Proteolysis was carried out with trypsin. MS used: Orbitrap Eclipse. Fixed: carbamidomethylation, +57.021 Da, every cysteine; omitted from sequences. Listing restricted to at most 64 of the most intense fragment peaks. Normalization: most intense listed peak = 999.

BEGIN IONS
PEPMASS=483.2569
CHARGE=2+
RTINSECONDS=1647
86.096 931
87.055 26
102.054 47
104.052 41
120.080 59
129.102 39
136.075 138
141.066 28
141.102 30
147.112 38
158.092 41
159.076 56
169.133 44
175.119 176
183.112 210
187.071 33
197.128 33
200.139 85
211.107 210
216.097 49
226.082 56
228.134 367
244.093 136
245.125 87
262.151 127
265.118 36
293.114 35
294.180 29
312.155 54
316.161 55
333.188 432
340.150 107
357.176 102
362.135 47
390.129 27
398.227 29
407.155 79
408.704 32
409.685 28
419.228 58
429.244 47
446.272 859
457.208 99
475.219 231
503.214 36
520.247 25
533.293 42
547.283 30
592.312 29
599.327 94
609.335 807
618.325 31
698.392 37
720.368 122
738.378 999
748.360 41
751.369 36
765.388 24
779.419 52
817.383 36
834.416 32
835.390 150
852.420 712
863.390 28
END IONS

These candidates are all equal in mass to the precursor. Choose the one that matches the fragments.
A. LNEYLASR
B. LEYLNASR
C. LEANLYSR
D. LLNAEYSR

Choice A, LNEYLASR. Matched b and y ions by option: 9 for A, 4 for B, 3 for C and 3 for D.

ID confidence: confident
Annotation: 86.096 is immonium L/I, 87.055 is immonium N, 102.054 is immonium E, 136.075 is immonium Y, 141.066 is int AS-H2O, 158.092 is y1-NH3+, 159.076 is int AS, 175.119 is y1+, 200.139 is a2+, 211.107 is b2-NH3+, 216.097 is int NE-CO, 226.082 is int NE-H2O, 228.134 is b2+, 244.093 is int NE, 245.125 is y2-NH3+, 262.151 is y2+, 265.118 is int EY-CO, 293.114 is int EY, 316.161 is y3-NH3+, 333.188 is y3+, 340.150 is b3-NH3+, 357.176 is b3+, 407.155 is int NEY, 429.244 is y4-NH3+, 446.272 is y4+, 503.214 is b4-NH3+, 592.312 is y5-NH3+, 609.335 is y5+, 720.368 is y6-H2O+, 738.378 is y6+, 834.416 is y7-H2O+, 835.390 is y7-NH3+, 852.420 is y7+